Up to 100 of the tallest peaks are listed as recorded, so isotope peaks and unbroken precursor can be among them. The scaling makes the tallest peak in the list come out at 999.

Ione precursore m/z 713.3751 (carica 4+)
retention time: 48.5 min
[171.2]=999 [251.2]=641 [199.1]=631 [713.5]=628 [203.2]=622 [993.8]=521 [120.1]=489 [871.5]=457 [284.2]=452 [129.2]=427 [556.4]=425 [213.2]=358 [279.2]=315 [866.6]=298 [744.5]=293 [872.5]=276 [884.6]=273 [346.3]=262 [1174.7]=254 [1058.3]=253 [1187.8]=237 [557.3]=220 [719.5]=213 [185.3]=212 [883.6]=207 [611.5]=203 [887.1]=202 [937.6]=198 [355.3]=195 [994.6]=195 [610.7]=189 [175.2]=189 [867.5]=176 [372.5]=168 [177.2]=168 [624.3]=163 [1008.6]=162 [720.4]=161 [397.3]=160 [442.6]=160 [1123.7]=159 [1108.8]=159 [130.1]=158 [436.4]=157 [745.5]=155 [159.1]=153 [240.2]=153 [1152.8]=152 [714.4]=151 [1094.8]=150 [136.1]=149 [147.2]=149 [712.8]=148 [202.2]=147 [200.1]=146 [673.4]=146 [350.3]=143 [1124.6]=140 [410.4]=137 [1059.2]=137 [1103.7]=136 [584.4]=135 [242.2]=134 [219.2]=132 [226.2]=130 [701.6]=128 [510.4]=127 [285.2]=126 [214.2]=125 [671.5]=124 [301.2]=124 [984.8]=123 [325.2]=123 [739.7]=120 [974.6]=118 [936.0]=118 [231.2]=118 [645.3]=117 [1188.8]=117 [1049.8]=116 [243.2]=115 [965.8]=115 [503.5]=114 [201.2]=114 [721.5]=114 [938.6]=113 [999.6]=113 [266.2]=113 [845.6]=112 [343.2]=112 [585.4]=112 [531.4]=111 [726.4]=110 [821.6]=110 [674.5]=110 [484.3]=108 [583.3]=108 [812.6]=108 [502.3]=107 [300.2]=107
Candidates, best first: {"VVFMASTEGGVEIEKVAEETPHLIHK": "99%"}
Modifications: none
Calculated monoisotopic mass: 2849.4633 Da
Error: +2.8 ppm
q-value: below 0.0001
Species: Escherichia coli
Precursor neutral mass: 2849.471 Da
Residues the ladder does not order: A5-S6, G9-V11, E12-V16, P21-H22
Ion assignments: a2 = 171.2, b2 = 199.1, y18^2+ = 993.8, immonium F = 120.1, y2 = 284.2, y1-18 = 129.2, y6 = 744.5, b3 = 346.3, y10 = 1174.7, y19^2+ = 1058.3, y22^2+ = 1187.8, y15^2+ = 887.1, y3 = 397.3, y20^2+ = 1108.8, y6 M+1 = 745.5, y1 = 147.2, y9 = 1103.7, y4 = 510.4, y8 = 974.6, y2-18 = 266.2, y7 = 845.6

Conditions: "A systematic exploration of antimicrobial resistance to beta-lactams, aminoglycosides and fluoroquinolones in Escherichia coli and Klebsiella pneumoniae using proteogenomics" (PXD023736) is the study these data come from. The sample was taken from Escherichia coli. Conditions of this sample: material: cell pellet; medium: Mueller-Hinton II broth; time: overnight culture. Digestion: trypsin. Spectra were recorded on Orbitrap Fusion Lumos using HCD fragmentation. Fragment masses are of low resolution, good to about 0.5 m/z.